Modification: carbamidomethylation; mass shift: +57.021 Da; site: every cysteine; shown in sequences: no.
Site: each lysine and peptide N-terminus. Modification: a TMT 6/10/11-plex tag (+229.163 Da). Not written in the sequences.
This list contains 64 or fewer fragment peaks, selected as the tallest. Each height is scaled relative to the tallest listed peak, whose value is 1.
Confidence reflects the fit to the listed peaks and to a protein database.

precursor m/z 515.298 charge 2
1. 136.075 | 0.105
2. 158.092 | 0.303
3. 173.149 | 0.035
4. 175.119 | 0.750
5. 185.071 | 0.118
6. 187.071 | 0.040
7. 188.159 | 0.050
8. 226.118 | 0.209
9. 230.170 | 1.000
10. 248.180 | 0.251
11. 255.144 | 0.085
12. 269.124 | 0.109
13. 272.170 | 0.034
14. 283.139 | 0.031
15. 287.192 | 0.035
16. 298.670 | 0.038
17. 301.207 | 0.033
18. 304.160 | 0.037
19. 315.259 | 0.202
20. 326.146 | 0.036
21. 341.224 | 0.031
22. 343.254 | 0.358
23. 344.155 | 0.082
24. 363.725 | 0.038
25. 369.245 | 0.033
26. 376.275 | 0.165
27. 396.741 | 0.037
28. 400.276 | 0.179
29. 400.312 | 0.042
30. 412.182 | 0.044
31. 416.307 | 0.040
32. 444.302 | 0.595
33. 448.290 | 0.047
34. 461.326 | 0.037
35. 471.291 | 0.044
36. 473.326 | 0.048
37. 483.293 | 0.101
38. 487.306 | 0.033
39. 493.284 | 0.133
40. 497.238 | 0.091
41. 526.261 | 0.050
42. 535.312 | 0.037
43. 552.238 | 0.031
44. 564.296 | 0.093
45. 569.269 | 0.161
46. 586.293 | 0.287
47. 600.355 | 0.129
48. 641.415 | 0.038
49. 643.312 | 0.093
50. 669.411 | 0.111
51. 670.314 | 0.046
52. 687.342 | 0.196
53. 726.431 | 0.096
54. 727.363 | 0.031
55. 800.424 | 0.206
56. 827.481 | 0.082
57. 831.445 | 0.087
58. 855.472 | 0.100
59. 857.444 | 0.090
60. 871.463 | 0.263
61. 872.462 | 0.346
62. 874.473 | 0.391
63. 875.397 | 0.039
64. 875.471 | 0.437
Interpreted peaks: y1 +R (175.12) | y2 +Q[+0.9840] (304.16) | y5 +PQG (586.29) | y6 +T (687.34) | b1 +L (343.25) | b2 +T (444.30) | b4 +PQ (669.41) | b5 +G (726.43) | b6 +Q[+0.9840] (855.47) | y1-NH3 (158.09) | y3-NH3 (344.16) | y5-NH3 (569.27) | y6-NH3 (670.31) | a1 (315.26) | a2 (416.31) | a4 (641.42) | a6 (827.48) | internal PQG (283.14) | internal PQGQ[+0.9840] (412.18) | cleaved tag (230.17)
Peptide call: LTPQGQ[+0.9840]R
Match probability: 0.98
Modified residues: deamidation on Q6; Calculated monoisotopic mass: 1028.5817 Da; Intensity explained: 50%; Bond coverage: 5 of 6; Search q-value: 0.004; Source protein: Small ribosomal subunit protein eS19 (RPS19, P39019); Location: 123-129

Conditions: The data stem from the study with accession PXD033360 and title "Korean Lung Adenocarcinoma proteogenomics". The sample was obtained from Homo sapiens. The sample: material: lung tissue; clinical group: never-smoker lung adenocarcinoma without EGFR or ALK alteration; extract: tryptic peptides, high-pH reversed-phase fraction, global proteome; fraction: 10. The proteins had been digested by trypsin. These are HCD spectra acquired on Q Exactive.